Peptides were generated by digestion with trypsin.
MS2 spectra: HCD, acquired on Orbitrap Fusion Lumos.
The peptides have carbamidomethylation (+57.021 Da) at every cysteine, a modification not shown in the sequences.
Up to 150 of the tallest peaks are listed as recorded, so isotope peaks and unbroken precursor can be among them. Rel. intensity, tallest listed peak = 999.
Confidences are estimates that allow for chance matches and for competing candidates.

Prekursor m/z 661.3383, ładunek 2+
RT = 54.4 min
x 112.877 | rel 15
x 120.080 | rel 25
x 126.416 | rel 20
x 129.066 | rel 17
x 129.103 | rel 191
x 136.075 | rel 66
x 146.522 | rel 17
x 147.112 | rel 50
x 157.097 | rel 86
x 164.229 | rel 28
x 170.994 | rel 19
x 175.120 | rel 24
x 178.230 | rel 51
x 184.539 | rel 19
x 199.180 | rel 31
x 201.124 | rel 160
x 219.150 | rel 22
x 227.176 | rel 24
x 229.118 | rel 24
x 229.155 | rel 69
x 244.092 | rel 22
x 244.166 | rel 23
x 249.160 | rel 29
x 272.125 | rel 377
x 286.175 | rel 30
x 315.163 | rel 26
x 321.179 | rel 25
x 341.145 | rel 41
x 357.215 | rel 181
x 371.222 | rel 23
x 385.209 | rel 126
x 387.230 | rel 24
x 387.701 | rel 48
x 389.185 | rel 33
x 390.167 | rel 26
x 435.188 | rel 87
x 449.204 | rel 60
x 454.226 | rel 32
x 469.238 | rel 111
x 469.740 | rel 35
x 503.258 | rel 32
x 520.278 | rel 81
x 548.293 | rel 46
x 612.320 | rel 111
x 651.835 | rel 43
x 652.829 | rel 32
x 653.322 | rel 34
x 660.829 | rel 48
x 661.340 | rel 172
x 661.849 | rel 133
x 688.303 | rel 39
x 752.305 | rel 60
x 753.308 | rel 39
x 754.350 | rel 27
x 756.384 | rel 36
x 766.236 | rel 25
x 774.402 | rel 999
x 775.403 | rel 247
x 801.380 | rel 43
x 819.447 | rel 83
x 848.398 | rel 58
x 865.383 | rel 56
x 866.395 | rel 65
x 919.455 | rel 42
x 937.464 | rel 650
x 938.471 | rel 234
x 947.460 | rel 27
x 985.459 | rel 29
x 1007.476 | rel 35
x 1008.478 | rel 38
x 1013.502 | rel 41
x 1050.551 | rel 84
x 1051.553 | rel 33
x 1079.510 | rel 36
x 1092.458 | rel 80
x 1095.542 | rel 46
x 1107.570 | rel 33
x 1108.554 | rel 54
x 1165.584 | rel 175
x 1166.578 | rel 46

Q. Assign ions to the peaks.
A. 774.402 [y7]; 937.464 [y8]; 272.125 [b3]; 775.403 [y7 iso1]; 938.471 [y8 iso1]; 129.103 [a2]; 357.215 [a4]; 1165.584 [y10]; 661.340 [p²⁺]; 201.124 [internal-LS]; 385.209 [b4]; 469.238 [y8²⁺]; 157.097 [b2]; 1050.551 [y9]; 136.075 [Y immonium]; 147.112 [y1]; 387.701 [y7²⁺]; 1166.578 [y10 iso1]; 919.455 [y8-H2O]; 341.145 [internal-PEN]; 756.384 [y7-H2O]; 469.740 [y8²⁺ iso1]; 1051.553 [y9 iso1]; 652.829 [p-NH3²⁺]; 390.167 [internal-YPE]; 321.179 [y3]; 229.118 [internal-DI]; 244.092 [internal-EN]

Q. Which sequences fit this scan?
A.
- GVDIYPENLSSK (0.99)

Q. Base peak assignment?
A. Identity of m/z 774.402: y7 - the last 7 residues (PENLSSK), charge 1+.

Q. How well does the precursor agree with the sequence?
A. That is an error of +4.5 ppm, since the calculated m/z is 661.3353.

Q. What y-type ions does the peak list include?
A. y1, y3, y7, y8, y9 and y10.

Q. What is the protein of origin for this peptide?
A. Synaptotagmin-4 (Syt4, P40749), residues 59 to 70.